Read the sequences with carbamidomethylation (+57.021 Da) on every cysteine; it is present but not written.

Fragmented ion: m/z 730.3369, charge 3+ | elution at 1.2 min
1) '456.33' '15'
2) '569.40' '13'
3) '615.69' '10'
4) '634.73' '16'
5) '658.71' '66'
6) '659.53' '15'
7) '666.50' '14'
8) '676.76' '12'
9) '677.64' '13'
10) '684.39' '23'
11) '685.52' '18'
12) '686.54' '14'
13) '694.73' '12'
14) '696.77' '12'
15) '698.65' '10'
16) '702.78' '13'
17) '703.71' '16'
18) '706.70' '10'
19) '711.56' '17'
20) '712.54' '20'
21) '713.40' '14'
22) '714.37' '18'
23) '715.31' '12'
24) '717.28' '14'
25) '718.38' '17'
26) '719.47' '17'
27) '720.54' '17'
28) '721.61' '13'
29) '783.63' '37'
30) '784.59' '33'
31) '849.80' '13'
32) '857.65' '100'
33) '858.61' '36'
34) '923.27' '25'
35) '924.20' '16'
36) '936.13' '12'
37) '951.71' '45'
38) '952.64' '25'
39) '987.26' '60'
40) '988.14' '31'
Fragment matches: 456.33 y4, 569.40 y5, 684.39 y6, 783.63 y7, 676.76 y12++, 857.65 y15++, 923.27 y16++, 951.71 y17++, 987.26 y18++, 658.71 y18+++, 936.13 b17++
Match: TDAGMFDVSHMTIVDLHGSR, probability 0.99
Modified residues: none
Elemental formula: C92H145N27O31S2
Theoretical neutral mass: 2188.0041 Da
Mass error: -7.0 ppm
Matched intensity: 46%
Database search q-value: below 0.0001
Neutral mass: 2187.989 Da

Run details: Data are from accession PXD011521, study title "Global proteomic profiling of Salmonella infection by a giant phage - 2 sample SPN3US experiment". Enzyme: trypsin. Acquisition instrument: LTQ Orbitrap Velos. Fragments were measured at unit resolution, so match them within 0.5 m/z.